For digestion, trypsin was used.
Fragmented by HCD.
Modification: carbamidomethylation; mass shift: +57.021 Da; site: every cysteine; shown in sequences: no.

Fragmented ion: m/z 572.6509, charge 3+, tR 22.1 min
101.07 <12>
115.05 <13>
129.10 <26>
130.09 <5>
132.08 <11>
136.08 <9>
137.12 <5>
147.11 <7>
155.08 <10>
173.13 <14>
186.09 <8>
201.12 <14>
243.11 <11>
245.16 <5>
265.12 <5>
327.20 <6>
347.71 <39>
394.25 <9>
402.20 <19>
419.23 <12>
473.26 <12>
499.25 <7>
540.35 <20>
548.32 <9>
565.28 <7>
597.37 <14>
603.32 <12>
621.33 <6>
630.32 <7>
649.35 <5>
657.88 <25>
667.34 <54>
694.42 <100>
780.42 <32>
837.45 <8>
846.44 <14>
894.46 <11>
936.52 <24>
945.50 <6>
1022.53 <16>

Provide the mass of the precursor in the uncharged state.
1714.931 Da, from (m/z − 1.00728) × 3.

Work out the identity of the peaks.
147.11	y1
540.35	y5
597.37	y6
694.42	y7
347.71	y7(2+)
936.52	y10
657.88	y14(2+)
402.20	b4
499.25	b5
667.34	b7
780.42	b8
837.45	b9
419.23	b9(2+)
894.46	b10
1022.53	b11
129.10	y1-H2O
130.09	y1-NH3
115.05	GG internal
155.08	PG internal
186.09	GQ internal
243.11	GGQ internal
394.25	PPAK internal
548.32	PGPPAK internal
101.07	Imm-Q

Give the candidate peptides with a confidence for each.
KASDPPAIGGQPGPPAKK (near certain)

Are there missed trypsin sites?
Missed cleavages: 2; C-terminal to K1 and K17.